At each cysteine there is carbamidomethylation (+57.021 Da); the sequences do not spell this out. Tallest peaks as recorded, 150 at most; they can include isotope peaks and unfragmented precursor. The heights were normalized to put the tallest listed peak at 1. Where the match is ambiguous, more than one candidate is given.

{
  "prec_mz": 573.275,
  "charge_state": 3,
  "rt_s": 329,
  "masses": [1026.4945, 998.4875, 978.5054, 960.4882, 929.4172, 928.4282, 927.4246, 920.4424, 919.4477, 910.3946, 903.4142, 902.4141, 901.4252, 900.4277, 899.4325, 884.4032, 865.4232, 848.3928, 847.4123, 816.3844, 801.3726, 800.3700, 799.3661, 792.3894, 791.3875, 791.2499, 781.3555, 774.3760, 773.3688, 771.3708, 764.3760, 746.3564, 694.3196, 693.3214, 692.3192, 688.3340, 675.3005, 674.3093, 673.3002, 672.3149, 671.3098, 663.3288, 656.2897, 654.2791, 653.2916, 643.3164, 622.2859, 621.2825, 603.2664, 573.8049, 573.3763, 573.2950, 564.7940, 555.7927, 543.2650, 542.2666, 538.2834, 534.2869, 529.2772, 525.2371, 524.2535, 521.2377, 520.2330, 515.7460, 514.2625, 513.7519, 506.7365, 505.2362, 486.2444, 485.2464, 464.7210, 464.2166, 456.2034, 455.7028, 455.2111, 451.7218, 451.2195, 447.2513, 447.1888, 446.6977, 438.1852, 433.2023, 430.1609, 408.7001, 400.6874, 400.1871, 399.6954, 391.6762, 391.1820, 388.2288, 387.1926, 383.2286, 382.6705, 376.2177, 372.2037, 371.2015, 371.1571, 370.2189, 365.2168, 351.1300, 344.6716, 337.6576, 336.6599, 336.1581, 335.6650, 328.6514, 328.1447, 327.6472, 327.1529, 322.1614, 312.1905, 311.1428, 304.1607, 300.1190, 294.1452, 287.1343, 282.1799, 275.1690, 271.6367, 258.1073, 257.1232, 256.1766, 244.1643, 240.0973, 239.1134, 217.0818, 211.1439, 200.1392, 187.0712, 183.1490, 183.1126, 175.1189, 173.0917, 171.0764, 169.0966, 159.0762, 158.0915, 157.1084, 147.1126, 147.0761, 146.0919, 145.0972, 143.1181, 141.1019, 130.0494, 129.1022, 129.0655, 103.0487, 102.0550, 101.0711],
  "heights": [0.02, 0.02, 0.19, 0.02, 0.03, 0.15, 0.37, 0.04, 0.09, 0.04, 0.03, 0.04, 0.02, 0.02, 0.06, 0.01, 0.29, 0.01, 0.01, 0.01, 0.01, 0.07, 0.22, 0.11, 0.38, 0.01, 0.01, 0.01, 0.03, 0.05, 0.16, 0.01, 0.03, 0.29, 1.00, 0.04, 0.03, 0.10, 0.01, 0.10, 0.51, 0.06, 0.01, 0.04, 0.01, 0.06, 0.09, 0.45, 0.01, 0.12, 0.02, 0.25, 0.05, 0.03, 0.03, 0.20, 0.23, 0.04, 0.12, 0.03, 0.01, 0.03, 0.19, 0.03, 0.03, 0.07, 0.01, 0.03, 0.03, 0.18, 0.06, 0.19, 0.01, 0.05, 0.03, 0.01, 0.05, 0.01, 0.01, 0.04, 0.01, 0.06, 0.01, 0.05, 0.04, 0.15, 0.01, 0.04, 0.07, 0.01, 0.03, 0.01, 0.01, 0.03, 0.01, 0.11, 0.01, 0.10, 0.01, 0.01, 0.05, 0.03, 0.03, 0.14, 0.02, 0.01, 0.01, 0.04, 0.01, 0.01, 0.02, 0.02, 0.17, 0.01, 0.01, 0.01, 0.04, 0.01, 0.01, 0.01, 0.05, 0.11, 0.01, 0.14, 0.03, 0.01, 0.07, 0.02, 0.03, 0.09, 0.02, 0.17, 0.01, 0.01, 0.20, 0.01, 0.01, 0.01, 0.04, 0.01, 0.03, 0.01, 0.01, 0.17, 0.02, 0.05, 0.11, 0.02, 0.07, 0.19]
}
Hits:
  RVNN[Deamidated]GEQQVATSEER (prob. 0.95)
  RVN[Deamidated]NGEQQVATSEER (prob. 0.05)
Formula: C67H112N24O29
Monoisotopic mass: 1716.8027 Da
Explained intensity: 68%
Protein's organism: Dictyostelium discoideum
Observed mass: 1716.803 Da
Residues whose order the peaks leave open: none
Annotated peaks for the leading candidate: 175.1189: y1; 304.1607: y2; 433.2023: y3; 520.2330: y4; 621.2825: y5; 311.1428: y5++; 692.3192: y6; 791.3875: y7; 919.4477: y8; 524.2535: y9++; 781.3555: y14++; 521.2377: y14+++; 256.1766: b2; 370.2189: b3; 485.2464: b4; 542.2666: b5; 271.6367: b5++; 671.3098: b6; 336.1581: b6++; 799.3661: b7; 400.1871: b7++; 927.4246: b8; 464.2166: b8++; 1026.4945: b9; 513.7519: b9++; 157.1084: y1-H2O; 158.0915: y1-NH3; 287.1343: y2-NH3; 603.2664: y5-H2O; 674.3093: y6-H2O; 337.6576: y6-H2O++; 387.1926: y7-H2O++; 902.4141: y8-NH3; 451.2195: y8-H2O++; 515.7460: y9-NH3++; 525.2371: b5-NH3; 654.2791: b6-NH3; 327.1529: b6-H2O++; 327.6472: b6-NH3++; 391.1820: b7-H2O++; 391.6762: b7-NH3++; 910.3946: b8-NH3; 455.2111: b8-H2O++; 455.7028: b8-NH3++; 505.2362: b9-NH3++; 643.3164: a6; 771.3708: a7; 899.4325: a8; 145.0972: internal AT-CO; 159.0762: internal GE-CO; 173.0917: internal AT; 187.0712: internal GE; 217.0818: internal SE; 240.0973: internal EQ-H2O; 257.1232: internal QQ; 258.1073: internal EQ; 101.0711: immonium Q; 102.0550: immonium E; 336.6599: b6++ M+1; 400.6874: b7++ M+1; 451.7218: y8-H2O++ M+1; 456.2034: b8-NH3++ M+1; 464.7210: b8++ M+1; 543.2650: b5 M+1; 622.2859: y5 M+1; 672.3149: b6 M+1; 693.3214: y6 M+1; 694.3196: y6 M+2; 792.3894: y7 M+1; 800.3700: b7 M+1; 801.3726: b7 M+2; 900.4277: a8 M+1; 901.4252: a8 M+2; 903.4142: y8-NH3 M+1; 928.4282: b8 M+1

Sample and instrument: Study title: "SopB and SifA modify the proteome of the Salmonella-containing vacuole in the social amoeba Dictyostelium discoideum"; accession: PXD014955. The study covers Dictyostelium discoideum and Salmonella enterica subsp. enterica serovar Typhimurium str. 14028S. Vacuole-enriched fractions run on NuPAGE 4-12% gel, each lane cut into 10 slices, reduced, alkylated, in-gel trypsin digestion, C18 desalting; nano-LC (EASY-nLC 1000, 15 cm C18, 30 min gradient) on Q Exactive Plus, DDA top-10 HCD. Sample conditions: fraction: gel slice 7. The peptides result from digestion with trypsin. Fragmentation = HCD.